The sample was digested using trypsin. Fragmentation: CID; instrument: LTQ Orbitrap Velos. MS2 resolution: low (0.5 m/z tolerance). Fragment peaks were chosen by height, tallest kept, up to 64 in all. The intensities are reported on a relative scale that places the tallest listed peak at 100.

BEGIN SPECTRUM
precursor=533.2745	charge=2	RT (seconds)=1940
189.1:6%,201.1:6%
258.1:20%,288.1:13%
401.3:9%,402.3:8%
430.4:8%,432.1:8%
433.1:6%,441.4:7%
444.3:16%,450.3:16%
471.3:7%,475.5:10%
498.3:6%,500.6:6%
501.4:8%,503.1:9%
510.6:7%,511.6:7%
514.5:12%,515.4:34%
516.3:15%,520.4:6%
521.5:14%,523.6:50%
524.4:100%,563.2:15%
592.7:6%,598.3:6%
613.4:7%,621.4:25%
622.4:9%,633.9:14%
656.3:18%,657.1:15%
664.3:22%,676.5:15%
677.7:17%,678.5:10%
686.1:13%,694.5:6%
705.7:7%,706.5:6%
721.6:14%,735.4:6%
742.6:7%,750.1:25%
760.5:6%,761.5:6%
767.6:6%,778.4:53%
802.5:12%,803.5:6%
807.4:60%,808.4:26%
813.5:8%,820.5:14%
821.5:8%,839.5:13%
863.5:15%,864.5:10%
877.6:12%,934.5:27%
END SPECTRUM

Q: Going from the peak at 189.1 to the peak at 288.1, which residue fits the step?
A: A gap of 99.0 fits valine (V), residue mass 99.1.

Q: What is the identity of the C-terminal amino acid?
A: The residue is lysine (K).

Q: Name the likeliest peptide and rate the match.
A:
- MGVNTITMAK - 99%

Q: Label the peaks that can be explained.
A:
precursor-H2O^2	524.4
y(7)	778.4
y(9)	934.5
y(6)	664.3
y(4)	450.3
y(5)	563.2
a(8)	820.5
b(3)	288.1
y(8)	877.6
b(5)	503.1
y(2)-NH3	201.1
y(7)-H2O	760.5
b(2)	189.1
b(6)-H2O	598.3

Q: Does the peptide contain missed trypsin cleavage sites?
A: No site was missed.

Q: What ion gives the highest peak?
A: At m/z 524.4: precursor-H2O^2, corresponding to the whole peptide after loss of water.

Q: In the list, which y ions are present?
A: y4, y5, y6, y7, y8 and y9.